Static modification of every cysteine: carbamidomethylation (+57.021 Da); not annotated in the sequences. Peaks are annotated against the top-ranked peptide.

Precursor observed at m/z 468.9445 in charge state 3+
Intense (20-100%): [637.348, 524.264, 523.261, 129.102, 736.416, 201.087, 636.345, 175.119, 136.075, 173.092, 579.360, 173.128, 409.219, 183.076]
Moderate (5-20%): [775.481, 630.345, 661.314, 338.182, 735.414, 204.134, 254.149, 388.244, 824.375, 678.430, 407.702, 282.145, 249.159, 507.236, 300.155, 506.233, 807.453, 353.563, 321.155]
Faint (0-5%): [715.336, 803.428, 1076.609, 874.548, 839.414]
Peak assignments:
175.119,y1
579.360,y4
678.430,y5
775.481,y6
388.244,y6^2
874.548,y7
1076.609,y9
630.345,b6
173.128,a2
136.075,immonium Y
Interpretation: SIKSDVPVYLKR (prob. 99%)
Mods: none
Monoisotopic mass: 1403.8136 Da
Error: -1.4 ppm
Backbone bonds with an ion: 6 of 11
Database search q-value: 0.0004
Organism: Homo sapiens
Measured neutral mass: 1403.812 Da
Order not fixed by the main ion series: S1-K3, S4-D5, Y9-K11

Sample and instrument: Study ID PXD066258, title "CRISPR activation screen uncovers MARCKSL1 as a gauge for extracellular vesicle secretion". The origin of the sample is Homo sapiens. Protease used: trypsin. Fragmentation: HCD.